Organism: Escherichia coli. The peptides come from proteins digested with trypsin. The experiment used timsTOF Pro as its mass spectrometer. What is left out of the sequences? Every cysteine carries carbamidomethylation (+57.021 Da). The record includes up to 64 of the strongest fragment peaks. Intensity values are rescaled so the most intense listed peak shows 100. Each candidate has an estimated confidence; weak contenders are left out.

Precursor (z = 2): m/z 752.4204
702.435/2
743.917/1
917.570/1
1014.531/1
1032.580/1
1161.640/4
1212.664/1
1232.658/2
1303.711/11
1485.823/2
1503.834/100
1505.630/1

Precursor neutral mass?
Taking the proton mass 1.00728 off the m/z and then multiplying by 2 gives 1502.826 Da.

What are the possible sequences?
SLAAEDSKLVETLK, 99%

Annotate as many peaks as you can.
- y6, 702.435
- y8 +SK, 917.570
- y9 +D, 1032.580
- y10 +E, 1161.640
- y11 +A, 1232.658
- y12 +A, 1303.711
- b10, 1014.531
- precursor-NH3++, 743.917

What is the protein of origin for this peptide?
2',3'-cyclic-nucleotide 2'-phosphodiesterase/3'-nucleotidase (cpdB, P08331), residues 329 to 342.

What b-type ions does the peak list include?
b10.

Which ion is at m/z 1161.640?
The identity of the m/z 1161.640 peak is y10: the last 10 residues (EDSKLVETLK), charge 1+.

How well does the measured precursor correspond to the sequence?
The calculated m/z is 752.4169, so the error is +4.7 ppm.